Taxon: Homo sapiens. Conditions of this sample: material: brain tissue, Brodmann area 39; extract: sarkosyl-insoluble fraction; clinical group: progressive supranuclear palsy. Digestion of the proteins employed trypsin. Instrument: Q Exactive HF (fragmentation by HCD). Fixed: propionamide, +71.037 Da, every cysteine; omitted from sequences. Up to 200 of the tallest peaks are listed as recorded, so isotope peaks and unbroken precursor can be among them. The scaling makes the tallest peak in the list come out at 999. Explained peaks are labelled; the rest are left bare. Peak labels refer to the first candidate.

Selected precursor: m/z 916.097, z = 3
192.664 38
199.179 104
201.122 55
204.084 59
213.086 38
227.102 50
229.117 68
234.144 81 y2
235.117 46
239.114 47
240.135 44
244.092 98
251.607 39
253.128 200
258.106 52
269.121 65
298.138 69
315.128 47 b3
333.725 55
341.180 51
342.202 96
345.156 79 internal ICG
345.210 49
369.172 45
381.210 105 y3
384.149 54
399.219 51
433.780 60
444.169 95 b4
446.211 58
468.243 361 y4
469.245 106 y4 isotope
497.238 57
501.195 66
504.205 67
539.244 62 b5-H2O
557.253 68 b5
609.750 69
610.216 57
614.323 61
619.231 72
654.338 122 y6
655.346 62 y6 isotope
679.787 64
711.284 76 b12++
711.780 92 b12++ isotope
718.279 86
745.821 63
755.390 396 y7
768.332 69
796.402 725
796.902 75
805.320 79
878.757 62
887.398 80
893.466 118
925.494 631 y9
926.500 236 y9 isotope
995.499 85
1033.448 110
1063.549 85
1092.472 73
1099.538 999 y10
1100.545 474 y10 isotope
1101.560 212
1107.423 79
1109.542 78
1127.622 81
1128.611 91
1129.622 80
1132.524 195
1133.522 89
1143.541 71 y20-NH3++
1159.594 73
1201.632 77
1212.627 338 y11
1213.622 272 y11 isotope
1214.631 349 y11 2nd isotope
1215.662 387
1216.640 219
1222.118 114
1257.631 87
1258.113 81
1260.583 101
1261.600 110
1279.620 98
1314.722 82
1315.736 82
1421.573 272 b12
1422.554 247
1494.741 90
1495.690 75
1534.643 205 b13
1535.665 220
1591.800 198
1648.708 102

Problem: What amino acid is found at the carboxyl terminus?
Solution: It is lysine (K).

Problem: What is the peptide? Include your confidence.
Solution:
  ADQELM(ox)TYSHDNIICGITSVSFSK	high

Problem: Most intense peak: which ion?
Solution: At m/z 1099.538 the ion is y10, which denotes the last 10 residues (CGITSVSFSK), charge 1+.

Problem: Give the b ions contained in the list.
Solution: b3, b4, b5, b12 and b13.